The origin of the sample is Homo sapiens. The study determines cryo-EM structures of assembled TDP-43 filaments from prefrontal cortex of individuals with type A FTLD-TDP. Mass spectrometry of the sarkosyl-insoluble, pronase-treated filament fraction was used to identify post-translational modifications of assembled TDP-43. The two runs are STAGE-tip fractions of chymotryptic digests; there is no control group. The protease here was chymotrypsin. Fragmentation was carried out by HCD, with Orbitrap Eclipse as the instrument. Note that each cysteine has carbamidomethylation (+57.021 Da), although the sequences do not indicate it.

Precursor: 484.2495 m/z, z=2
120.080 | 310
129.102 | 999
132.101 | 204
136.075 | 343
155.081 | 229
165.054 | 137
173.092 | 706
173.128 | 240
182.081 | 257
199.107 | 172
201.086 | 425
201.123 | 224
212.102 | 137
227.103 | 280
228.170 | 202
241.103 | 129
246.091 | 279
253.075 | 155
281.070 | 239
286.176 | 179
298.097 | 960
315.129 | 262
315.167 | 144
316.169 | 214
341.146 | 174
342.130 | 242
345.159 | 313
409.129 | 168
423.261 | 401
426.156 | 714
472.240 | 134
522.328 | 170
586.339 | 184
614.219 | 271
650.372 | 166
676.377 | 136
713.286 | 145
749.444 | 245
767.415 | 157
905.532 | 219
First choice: AENMVKLY
Confidence: 99%
Formula: C43H70N10O13S
Calculated monoisotopic mass: 966.4845 Da
Bond coverage: 5 of 7
Neutral mass: 966.484 Da
Residues whose order the peaks leave open: A1-E2, K6-L7
Peak identities: y1 (182.08), y3 (423.26), y4 (522.33), y6 (767.42), b2 (201.09), b3 (315.13), a2 (173.09), internal NMV (345.16), immonium Y (136.08)